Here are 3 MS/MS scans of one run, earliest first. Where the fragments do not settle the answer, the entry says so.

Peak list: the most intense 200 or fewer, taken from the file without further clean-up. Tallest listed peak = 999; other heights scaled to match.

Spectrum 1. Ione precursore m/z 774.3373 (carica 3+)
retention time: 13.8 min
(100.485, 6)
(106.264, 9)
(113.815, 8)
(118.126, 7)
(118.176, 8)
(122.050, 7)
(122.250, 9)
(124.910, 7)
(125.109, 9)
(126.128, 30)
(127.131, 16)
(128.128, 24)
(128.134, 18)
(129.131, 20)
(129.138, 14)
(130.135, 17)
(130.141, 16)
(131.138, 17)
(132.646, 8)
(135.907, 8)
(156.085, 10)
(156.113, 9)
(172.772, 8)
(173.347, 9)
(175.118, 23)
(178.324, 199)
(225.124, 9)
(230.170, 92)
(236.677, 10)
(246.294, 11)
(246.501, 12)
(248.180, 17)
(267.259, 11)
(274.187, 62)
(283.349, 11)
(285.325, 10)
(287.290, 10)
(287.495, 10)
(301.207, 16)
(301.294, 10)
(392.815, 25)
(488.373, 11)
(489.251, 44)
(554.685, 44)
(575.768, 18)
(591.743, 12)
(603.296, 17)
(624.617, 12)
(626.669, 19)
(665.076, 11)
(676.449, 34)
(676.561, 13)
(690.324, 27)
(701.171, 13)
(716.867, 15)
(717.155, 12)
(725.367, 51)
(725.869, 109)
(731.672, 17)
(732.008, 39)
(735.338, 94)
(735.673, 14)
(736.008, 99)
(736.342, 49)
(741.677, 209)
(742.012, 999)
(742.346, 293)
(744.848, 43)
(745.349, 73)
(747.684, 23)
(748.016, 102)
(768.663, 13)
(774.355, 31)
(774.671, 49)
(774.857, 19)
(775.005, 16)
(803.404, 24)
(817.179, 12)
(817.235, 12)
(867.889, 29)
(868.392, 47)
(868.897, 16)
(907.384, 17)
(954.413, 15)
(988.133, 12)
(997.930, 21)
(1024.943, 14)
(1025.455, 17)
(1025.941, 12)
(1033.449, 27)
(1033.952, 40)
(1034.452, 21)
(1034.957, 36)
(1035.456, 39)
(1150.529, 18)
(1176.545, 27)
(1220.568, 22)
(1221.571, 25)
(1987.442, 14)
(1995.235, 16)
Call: (+229.16)-SGDGGSLGSGS(+79.97)RSGDGGSSGSGAR (weak); (+229.16)-SGDGGSLGS(+79.97)GSRSGDGGSSGSGAR (very weak); (+229.16)-SGDGGSLGSGSRS(+79.97)GDGGSSGSGAR (very weak)
Positional isomers that this scan does not fully resolve.
Marked peaks (top candidate):
- precursor-H3PO4³⁺, 741.677
- y9, 735.338
- intact tag, 230.170
- b15-H3PO4²⁺+i, 745.349
- y9+i, 736.342
- y21-H3PO4²⁺+i, 868.392
- b3, 489.251
- b15-H3PO4²⁺, 744.848
- reporter, 126.128
- y21-H3PO4²⁺, 867.889
- b6, 690.324
- b7, 803.404
- reporter, 128.128
- y1, 175.118
- reporter, 129.131
- y13, 1150.529
- reporter, 128.134
- y13²⁺, 575.768
- y11, 907.384
- reporter, 131.138
- reporter, 130.135
- b5, 603.296
- y21-H3PO4²⁺+2i, 868.897
- reporter, 127.131
- reporter, 130.141
- b23-H3PO4²⁺, 1024.943
- reporter, 129.138
- precursor-NH3³⁺, 768.663

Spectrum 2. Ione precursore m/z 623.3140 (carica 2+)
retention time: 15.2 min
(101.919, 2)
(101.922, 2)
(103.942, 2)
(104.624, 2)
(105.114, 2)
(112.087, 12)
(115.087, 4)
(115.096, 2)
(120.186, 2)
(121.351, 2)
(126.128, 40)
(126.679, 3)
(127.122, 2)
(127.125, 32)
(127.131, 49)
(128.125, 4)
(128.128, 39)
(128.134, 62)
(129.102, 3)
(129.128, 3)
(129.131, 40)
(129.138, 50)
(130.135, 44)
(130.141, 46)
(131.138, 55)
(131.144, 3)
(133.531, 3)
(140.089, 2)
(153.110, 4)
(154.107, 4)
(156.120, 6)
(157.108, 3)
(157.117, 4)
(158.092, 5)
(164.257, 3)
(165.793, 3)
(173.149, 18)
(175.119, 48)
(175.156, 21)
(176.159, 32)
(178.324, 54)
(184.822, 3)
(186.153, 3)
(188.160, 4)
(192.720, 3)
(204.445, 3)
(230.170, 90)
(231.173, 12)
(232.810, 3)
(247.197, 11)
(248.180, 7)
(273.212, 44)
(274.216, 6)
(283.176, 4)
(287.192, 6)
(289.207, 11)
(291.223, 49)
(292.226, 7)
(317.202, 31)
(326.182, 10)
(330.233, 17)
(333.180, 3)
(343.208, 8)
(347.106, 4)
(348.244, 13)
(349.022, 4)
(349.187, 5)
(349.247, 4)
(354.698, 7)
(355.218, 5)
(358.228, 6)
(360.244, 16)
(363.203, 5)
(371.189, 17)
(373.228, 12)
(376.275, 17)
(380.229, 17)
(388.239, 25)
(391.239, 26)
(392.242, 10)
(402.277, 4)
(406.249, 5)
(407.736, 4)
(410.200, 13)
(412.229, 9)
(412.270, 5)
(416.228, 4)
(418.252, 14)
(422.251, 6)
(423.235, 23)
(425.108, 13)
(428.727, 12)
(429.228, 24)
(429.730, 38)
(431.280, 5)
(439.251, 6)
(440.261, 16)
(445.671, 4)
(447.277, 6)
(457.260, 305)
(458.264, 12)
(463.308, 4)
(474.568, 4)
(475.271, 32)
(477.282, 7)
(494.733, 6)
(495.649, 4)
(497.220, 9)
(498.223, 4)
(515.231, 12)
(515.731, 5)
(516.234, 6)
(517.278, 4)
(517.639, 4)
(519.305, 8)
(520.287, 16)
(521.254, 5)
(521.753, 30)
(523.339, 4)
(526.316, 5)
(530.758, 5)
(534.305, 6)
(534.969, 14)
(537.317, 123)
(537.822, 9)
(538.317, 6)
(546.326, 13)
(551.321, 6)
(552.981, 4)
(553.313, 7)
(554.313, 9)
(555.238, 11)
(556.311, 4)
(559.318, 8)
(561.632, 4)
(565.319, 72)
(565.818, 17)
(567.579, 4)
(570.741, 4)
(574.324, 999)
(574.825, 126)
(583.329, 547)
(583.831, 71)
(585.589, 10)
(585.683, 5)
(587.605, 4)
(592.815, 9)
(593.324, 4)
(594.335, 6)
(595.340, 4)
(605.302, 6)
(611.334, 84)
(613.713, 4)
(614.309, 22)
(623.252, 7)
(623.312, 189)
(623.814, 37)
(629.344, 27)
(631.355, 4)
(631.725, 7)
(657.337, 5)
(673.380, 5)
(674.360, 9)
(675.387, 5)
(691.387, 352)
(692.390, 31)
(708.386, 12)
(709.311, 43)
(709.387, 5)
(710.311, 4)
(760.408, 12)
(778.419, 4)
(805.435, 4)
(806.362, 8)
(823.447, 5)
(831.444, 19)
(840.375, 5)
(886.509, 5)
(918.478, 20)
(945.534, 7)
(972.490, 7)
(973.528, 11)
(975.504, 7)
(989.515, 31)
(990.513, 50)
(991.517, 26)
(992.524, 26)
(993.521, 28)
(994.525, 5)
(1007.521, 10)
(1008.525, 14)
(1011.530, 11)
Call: (+229.16)-SAS(+79.97)PGPPPAR (very strong)
Marked peaks:
- precursor-H3PO4²⁺, 574.324
- y7, 691.387
- b3-H3PO4, 457.260
- precursor²⁺, 623.312
- precursor-H3PO4²⁺+i, 574.825
- y5, 537.317
- intact tag, 230.170
- b5-H3PO4, 611.334
- reporter, 128.134
- reporter, 131.138
- reporter, 129.138
- reporter, 127.131
- y1, 175.119
- reporter, 130.141
- reporter, 130.135
- b5, 709.311
- reporter, 129.131
- reporter, 126.128
- reporter, 128.128
- precursor²⁺+i, 623.814
- reporter, 127.125
- y7+i, 692.390
- b1, 317.202
- b2, 388.239
- y4-NH3, 423.235
- precursor-H2O²⁺, 614.309
- y9-H3PO4, 831.444
- a2, 360.244
- y5-NH3, 520.287
- y4, 440.261
- b3-H3PO4+i, 458.264
- y8-H3PO4, 760.408
- b6-H3PO4, 708.386
- intact tag+i, 231.173
- immonium R-NH3, 112.087
- b9-H3PO4, 973.528
- b3, 555.238
- a1, 289.207
- y3-NH3, 326.182
- y7-NH3, 674.360
- b4-H3PO4, 554.313
- y3, 343.208
- b6, 806.362
- y5+i, 538.317
- y6, 594.335
- y4-H2O, 422.251
- y8-H2O, 840.375
- y1-NH3, 158.092
- b6-H3PO4+i, 709.387
- int PPPA, 363.203
- int PGPP, 349.187
- b5+i, 710.311
- y9-H3PO4²⁺, 416.228
- y6+i, 595.340
- int PGPPPA, 517.278
- b7-H3PO4, 805.435
- reporter, 128.125
- y1-H2O, 157.108
- reporter, 131.144
- reporter, 129.128
- reporter, 127.122

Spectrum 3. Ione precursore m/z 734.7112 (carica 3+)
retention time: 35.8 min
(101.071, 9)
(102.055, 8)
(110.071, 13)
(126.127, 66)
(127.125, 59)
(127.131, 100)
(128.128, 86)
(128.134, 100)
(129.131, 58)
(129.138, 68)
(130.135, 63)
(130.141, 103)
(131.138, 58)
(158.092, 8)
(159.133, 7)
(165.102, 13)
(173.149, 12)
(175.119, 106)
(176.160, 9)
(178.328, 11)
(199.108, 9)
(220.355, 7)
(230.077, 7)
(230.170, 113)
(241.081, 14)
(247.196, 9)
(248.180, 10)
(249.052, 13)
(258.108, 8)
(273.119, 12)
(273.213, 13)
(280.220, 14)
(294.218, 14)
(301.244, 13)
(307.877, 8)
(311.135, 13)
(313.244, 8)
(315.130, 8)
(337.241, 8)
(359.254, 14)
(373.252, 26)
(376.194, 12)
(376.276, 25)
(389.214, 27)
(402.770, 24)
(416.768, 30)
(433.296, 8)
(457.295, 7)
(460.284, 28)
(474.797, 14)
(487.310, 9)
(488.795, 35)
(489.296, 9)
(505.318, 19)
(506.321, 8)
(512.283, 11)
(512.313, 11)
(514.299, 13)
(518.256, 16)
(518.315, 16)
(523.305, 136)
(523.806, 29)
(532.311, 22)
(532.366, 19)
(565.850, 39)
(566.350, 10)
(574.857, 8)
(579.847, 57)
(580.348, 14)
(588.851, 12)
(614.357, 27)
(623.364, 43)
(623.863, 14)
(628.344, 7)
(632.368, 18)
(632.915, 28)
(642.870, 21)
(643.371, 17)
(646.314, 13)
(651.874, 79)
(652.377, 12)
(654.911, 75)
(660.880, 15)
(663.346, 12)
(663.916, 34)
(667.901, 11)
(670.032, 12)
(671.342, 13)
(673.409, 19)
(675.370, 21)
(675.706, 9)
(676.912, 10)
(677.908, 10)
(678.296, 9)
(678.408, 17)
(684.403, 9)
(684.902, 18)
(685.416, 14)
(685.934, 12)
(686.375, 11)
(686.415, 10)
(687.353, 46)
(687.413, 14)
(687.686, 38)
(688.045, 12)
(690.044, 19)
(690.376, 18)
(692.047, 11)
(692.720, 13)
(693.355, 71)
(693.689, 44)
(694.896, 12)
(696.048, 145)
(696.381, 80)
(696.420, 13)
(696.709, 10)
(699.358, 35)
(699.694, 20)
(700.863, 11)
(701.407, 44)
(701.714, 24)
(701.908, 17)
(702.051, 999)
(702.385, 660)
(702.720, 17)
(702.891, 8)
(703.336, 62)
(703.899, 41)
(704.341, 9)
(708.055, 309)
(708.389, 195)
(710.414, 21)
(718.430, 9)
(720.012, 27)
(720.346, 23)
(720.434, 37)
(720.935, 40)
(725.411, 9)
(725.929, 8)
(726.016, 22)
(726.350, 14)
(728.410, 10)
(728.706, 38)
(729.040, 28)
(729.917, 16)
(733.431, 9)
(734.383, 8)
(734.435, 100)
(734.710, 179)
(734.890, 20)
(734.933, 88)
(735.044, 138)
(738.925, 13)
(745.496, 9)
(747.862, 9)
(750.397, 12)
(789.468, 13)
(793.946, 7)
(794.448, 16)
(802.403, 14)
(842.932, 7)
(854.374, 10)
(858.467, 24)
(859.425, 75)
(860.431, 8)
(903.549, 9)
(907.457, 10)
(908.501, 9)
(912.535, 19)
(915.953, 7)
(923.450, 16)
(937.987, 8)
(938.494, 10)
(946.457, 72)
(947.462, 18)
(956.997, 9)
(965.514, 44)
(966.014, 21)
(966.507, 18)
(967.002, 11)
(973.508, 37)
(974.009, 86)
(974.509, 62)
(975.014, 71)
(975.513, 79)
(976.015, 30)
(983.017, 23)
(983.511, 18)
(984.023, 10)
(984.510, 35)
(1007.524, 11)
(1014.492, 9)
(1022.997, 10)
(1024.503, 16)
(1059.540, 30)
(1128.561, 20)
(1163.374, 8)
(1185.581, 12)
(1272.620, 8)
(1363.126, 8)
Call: (+229.16)-K(+229.16)GTSSGS(+79.97)LSGVGQEVDR (very strong)
Marked peaks:
- precursor-H3PO4³⁺, 702.051
- precursor-H3PO4³⁺+i, 702.385
- precursor³⁺, 734.710
- precursor³⁺+i, 735.044
- b7-H3PO4²⁺, 523.305
- intact tag, 230.170
- y1, 175.119
- reporter, 130.141
- reporter, 128.134
- reporter, 127.131
- reporter, 128.128
- b10-H3PO4²⁺, 651.874
- y8, 859.425
- y9, 946.457
- reporter, 129.138
- reporter, 126.127
- reporter, 130.135
- y6, 703.336
- reporter, 127.125
- reporter, 129.131
- reporter, 131.138
- b8-H3PO4²⁺, 579.847
- b11-H3PO4²⁺, 701.407
- b16-H3PO4²⁺, 965.514
- b9-H3PO4²⁺, 623.364
- precursor-H2O³⁺, 728.706
- b6²⁺, 488.795
- b4²⁺, 416.768
- y10, 1059.540
- b7-H3PO4²⁺+i, 523.806
- precursor-H2O³⁺+i, 729.040
- b5²⁺, 460.284
- y3, 389.214
- b3²⁺, 373.252
- b14-H3PO4²⁺, 858.467
- b16-H3PO4²⁺+i, 966.014
- y11-H3PO4, 1128.561
- b16-H3PO4²⁺+2i, 966.507
- y9+i, 947.462
- b11-H3PO4²⁺+i, 701.908
- precursor-H3PO4³⁺+2i, 702.720
- b12-H3PO4²⁺, 729.917
- y4, 518.256
- b9-H3PO4²⁺+i, 623.863
- b1²⁺, 294.218
- y7, 802.403
- b8-H3PO4²⁺+i, 580.348
- y5, 646.314
- b9-H2O²⁺, 663.346
- y2-NH3, 273.119
- b11²⁺, 750.397
- b10-H3PO4²⁺+i, 652.377
- y12-H3PO4, 1185.581
- b16-H3PO4²⁺+3i, 967.002
- b10²⁺, 700.863
- b14²⁺, 907.457
- b3, 745.496
- b15²⁺, 956.997
- b6²⁺+i, 489.296
- immonium Q, 101.071
- y6+i, 704.341
- immonium E, 102.055
- y1-NH3, 158.092
- y8+i, 860.431
- y13-H3PO4, 1272.620
- int GQE, 315.130
- int QE, 258.108
- b13-H3PO4²⁺, 793.946
- b13²⁺, 842.932

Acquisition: Organism(s): Mus musculus. Sample conditions: strain: C57BL/6J; material: quadriceps muscle; extract: TiO2 phosphopeptide enrichment (acetyl-lysine flow-through); sex: male; mixed groups: young, aged, aged + Corylin, pooled reference. Digestion of the proteins employed trypsin. Source instrument: Orbitrap Fusion Lumos.